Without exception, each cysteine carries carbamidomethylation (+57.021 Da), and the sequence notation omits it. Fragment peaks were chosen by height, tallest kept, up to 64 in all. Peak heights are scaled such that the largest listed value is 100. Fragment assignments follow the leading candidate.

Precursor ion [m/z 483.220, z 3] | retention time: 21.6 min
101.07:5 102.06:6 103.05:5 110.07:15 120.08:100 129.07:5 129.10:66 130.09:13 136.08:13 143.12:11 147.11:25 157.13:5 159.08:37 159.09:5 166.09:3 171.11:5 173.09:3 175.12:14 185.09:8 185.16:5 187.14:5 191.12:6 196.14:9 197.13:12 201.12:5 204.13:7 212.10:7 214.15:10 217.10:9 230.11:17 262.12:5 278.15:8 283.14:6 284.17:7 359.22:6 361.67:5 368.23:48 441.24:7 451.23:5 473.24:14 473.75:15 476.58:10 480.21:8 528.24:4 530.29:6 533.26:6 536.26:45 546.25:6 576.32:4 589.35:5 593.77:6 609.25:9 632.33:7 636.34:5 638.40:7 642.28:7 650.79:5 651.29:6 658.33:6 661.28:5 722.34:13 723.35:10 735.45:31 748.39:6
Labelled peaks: y1 147.11, y2 278.15, y4 546.25, y5 661.28, y9 2+ 536.26, y10 2+ 593.77, y11 2+ 650.79, b2 262.12, y1-H2O 129.10, y1-NH3 130.09, internal PNA 283.14, H immonium 110.07, F immonium 120.08
Candidate: FNDPNAKDMHMK
Confidence: 0.99
Modifications: none | Chemical formula: C61H94N18O19S2 | Monoisotopic mass: 1446.6384 Da | Intensity explained: 39% | Bond coverage: 7 of 11 | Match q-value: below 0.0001 | Measured neutral mass: 1446.638 Da | Order not fixed by the main ion series: P4-K7, M9-H10

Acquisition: Organism: Nasonia vitripennis. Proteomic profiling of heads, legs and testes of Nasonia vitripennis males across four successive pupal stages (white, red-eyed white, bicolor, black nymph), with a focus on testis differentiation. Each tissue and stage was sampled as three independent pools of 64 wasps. The protease here was trypsin. Analysis was carried out on Q Exactive HF.